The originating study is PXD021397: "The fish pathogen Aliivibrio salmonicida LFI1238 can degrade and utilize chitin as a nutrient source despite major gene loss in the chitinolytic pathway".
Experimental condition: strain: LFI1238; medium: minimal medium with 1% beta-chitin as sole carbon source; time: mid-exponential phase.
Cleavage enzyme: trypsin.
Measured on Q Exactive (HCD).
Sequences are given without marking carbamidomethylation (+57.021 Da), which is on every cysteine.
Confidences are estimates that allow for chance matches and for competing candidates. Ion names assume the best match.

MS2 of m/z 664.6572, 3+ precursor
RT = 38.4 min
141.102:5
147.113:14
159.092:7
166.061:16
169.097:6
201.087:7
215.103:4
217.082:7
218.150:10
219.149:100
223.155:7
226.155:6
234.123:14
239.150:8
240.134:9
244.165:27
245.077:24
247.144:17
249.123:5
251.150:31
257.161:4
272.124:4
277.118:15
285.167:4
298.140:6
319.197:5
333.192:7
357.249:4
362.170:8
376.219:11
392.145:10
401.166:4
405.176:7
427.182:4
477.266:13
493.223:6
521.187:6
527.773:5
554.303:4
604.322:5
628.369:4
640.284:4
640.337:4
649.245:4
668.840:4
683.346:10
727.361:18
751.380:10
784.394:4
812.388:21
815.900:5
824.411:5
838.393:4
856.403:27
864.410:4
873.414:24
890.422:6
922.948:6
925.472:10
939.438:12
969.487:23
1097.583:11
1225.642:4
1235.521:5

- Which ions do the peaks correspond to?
  147.113 [y1], 218.150 [y2], 319.197 [y3], 376.219 [y4], 477.266 [y5], 727.361 [y7], 856.403 [y8], 969.487 [y9], 1097.583 [y10], 1225.642 [y11], 751.380 [y13²⁺], 815.900 [y14²⁺], 873.414 [y15²⁺], 922.948 [y16²⁺], 247.144 [b2], 362.170 [b3], 838.393 [y8-H2O], 604.322 [y11-H2O²⁺], 668.840 [y12-H2O²⁺], 864.410 [y15-H2O²⁺], 219.149 [a2], 215.103 [internal-VD], 217.082 [internal-ES], 245.077 [internal-DE], 249.123 [internal-EF-CO], 257.161 [internal-QK], 277.118 [internal-EF], 392.145 [internal-DEF], 405.176 [internal-FEQ], 521.187 [internal-DEFE]

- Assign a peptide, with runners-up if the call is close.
  FVDEFEQKIESYTGTAK, probability 99%

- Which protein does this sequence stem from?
  DegT/DnrJ/EryC1/StrS aminotransferase (VSAL_I0171, B6EPC8), residues 50 to 66.

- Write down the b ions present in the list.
  b2 and b3.